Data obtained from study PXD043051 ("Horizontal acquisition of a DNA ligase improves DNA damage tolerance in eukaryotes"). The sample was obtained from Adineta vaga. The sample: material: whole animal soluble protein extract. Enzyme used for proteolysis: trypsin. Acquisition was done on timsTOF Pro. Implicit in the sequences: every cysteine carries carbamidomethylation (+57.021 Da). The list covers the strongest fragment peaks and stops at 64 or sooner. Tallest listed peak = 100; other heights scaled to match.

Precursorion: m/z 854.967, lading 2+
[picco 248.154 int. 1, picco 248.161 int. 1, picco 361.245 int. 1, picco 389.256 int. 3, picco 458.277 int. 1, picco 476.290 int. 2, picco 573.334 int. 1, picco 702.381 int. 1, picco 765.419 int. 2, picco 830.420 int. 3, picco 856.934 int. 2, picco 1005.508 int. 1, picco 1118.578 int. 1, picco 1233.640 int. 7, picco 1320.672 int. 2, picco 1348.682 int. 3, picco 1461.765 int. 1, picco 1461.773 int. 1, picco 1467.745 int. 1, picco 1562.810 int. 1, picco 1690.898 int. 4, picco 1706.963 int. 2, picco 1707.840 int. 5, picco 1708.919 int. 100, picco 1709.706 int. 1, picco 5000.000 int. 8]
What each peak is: 248.161 [y2 +TK]; 361.245 [y3 +L]; 765.419 [y7]; 1233.640 [y11]; 1320.672 [y12 +S]; 1467.745 [y13 +F]; 389.256 [b3 +KLF]; 476.290 [b4 +S]; 573.334 [b5 +P]; 702.381 [b6 +E]; 1118.578 [b10]; 1348.682 [b12 +MV]; 1461.765 [b13 +L]; 1562.810 [b14 +T]; 458.277 [b4-H2O]; 1708.919 [prec]
Candidates, best first:
  KLFSPEEISSMVLTK (99%)
Chemical formula: C77H129N17O24S
Calculated mass: 1707.9117 Da
Cleavages seen: 10 of 14
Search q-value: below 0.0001
Neutral mass: 1707.919 Da
Order taken from the database: K1-L2, E7-I8, M11-V12